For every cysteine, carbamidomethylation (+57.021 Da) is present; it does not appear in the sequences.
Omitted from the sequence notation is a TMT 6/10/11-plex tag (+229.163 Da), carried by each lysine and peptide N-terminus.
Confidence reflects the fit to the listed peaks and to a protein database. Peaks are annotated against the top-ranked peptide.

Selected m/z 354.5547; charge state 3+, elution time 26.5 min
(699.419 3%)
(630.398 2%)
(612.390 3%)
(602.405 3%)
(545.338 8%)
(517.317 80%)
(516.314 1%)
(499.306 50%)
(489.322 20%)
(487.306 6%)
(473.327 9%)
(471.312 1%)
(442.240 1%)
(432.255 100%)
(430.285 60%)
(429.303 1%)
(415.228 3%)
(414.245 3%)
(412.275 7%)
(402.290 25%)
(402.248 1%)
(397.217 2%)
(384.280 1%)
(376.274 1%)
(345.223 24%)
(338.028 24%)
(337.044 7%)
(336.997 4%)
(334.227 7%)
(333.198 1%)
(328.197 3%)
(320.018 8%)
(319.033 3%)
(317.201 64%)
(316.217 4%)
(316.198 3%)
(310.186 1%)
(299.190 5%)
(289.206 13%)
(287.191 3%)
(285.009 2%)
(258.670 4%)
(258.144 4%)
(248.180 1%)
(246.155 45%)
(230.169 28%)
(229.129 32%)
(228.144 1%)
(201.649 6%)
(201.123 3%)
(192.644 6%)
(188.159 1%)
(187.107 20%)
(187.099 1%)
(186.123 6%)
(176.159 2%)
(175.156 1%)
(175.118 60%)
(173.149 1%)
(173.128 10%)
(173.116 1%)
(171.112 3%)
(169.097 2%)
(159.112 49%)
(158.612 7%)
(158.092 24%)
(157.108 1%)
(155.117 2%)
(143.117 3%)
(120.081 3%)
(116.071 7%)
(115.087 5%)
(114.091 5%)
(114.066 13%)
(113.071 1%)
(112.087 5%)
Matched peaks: 112.09 = imm. R-NH3 | 143.12 = int VA-CO | 157.11 = y1-H2O | 158.09 = y1-NH3 | 159.11 = int SV-CO | 169.10 = int SV-H2O | 171.11 = int VA | 173.12 = y3++ | 173.13 = int IS-CO | 175.12 = y1 | 187.11 = int SV | 201.12 = int IS | 228.14 = y2-H2O | 229.13 = y2-NH3 | 230.17 = cleaved tag | 246.16 = y2 | 258.14 = int SVA | 289.21 = a1 | 317.20 = b1 | 328.20 = y3-NH3 | 345.22 = y3 | 402.29 = a2 | 412.28 = b2-H2O | 414.25 = y4-H2O | 415.23 = y4-NH3 | 430.29 = b2 | 432.26 = y4 | 489.32 = a3 | 499.31 = b3-H2O | 517.32 = b3 | 545.34 = y5 | 602.41 = a4 | 612.39 = b4-H2O | 630.40 = b4 | 699.42 = b5-H2O
Top candidate: SISISVAR, 99%
Chemical formula: C43[13C]4H85N12[15N]O14 | Calculated mass: 1060.6443 Da | Error: -2.0 ppm | Share of listed intensity explained: 81% | Bond coverage: 7 of 7 | Protein: Keratin, type II cytoskeletal 1 (KRT1, P04264) | Position in protein: 75-82 | Neutral mass: 1060.642 Da

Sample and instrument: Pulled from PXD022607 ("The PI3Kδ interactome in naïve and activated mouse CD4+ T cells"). The sample under study is from Mus musculus. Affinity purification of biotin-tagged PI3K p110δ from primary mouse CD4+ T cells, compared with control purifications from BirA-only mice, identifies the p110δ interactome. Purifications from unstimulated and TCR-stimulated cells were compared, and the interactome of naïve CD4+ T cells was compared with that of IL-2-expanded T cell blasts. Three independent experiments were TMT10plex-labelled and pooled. Recorded for this sample: material: CD4+ T cell blasts; extract: streptavidin affinity purification; mixed: p110δ-AviTag vs control pull-down, unstimulated vs TCR-stimulated. The protease here was trypsin. These are HCD spectra acquired on Q Exactive Plus.